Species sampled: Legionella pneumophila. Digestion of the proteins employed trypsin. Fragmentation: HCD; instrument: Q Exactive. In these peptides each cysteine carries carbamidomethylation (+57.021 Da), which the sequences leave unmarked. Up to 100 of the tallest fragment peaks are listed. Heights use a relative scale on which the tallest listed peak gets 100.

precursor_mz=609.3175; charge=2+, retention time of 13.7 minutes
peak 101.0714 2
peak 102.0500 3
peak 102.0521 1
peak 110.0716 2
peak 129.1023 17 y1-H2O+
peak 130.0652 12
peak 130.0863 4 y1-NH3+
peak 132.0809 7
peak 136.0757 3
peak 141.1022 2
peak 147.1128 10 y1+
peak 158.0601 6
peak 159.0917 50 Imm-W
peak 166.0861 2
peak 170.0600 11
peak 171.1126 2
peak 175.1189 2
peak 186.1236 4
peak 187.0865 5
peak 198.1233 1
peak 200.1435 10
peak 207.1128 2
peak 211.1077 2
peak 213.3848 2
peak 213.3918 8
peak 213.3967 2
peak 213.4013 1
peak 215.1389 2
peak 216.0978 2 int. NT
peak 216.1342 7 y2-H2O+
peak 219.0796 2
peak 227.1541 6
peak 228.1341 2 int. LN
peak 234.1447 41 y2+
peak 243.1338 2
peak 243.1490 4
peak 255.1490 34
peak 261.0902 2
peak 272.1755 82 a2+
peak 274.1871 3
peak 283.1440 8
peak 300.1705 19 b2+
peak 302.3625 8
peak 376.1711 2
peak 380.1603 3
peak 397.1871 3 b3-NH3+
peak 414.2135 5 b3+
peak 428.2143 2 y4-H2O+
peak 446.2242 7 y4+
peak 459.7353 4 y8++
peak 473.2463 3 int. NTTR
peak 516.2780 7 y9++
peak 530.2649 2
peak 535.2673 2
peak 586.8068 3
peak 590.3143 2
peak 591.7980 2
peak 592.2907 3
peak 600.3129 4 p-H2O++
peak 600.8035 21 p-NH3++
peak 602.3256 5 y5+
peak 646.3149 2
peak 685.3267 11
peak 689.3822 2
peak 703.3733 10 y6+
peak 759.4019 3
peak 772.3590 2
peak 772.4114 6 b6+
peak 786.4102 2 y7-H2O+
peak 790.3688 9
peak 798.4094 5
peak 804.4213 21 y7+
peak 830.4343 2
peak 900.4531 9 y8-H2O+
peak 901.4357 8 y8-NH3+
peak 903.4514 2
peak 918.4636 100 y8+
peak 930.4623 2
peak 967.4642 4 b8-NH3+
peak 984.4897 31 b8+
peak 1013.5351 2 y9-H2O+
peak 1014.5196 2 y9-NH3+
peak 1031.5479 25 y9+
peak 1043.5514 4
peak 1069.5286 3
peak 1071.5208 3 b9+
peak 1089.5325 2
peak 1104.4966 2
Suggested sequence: WLNTTRPDSK
Confidence: 0.99
Molecular formula: C53H84N16O17; Theoretical neutral mass: 1216.6200 Da; Matched intensity: 69%; Bond coverage: 8 of 9; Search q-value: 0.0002; Neutral mass: 1216.620 Da; Peptide ends: one end was not made by the enzyme; Order not fixed by the main ion series: P7-D8